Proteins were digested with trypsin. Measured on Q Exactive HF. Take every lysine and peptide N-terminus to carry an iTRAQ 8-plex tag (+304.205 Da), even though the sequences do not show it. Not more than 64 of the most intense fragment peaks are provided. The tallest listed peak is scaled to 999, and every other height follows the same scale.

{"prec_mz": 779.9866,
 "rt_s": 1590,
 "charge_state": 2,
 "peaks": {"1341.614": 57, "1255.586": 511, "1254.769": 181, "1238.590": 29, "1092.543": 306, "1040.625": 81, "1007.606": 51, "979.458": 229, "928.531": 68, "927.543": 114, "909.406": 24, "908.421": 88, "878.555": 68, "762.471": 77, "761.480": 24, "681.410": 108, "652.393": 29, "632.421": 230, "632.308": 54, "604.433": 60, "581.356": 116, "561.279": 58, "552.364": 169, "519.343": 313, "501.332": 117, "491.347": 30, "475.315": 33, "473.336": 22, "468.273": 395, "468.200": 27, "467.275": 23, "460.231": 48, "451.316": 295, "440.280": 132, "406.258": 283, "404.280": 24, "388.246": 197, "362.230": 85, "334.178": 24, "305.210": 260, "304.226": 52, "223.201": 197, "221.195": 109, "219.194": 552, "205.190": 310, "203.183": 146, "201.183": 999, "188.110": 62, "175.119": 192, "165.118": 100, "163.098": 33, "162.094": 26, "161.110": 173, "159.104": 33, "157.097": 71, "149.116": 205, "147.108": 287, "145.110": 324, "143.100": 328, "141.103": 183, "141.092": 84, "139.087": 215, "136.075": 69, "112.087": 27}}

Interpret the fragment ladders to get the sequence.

A precursor at m/z 779.9866 with charge 2+ means a neutral mass of 1557.959 Da.

y series, read from the C-terminus, starting from water plus a proton (19.018):
y1 451.316: +432.298 = K(+304.21)
y2 552.364: +101.048 = T
y3 681.410: +129.046 = E
y5 927.543: +246.133 = maybe F + V; order not shown
y6 1040.625: +113.082 = L/I
Between the last y ion and the whole peptide (MH+): 518.34 = maybe L/I + T, after taking off the terminal +304.21; order not shown

b series, read from the N-terminus, starting from a proton (1.007):
b1 406.258: +405.251 = T with the terminal +304.21
b2 519.343: +113.085 = L/I
b3 632.421: +113.078 = L/I
b5 878.555: +246.134 = maybe F + V; order not shown
b6 1007.606: +129.051 = E
From the final b ion to the full peptide (MH+, water subtracted): 533.35 = maybe K(+304.21) + T; order not shown

Sequence with mass gaps: TLL(246.134 Da)ETK. L stands for leucine or isoleucine, which have the same mass.

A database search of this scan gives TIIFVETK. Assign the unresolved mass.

246.134 = FV (calculated 246.137)
The peptide's calculated mass is 1557.959 Da.

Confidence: very high, 99%
Peak identities: whole tag (305.210), b1 (406.258), y1 (451.316), a2 (491.347), b2-18 (501.332), b2 (519.343), y2 (552.364), a3 (604.433), b3 (632.421), y3 (681.410), b4-18 (761.480), y4-18 (762.471), b5 (878.555), y5 (927.543), b6 (1007.606), y6 (1040.625)
Likely also present: YLAEFATGNNR, 2+, precursor 780.41. Ions: y1 (175.119), b2 (581.356), y6 (632.308), b3 (652.393), y8 (908.421), y9 (979.458), y10 (1092.543)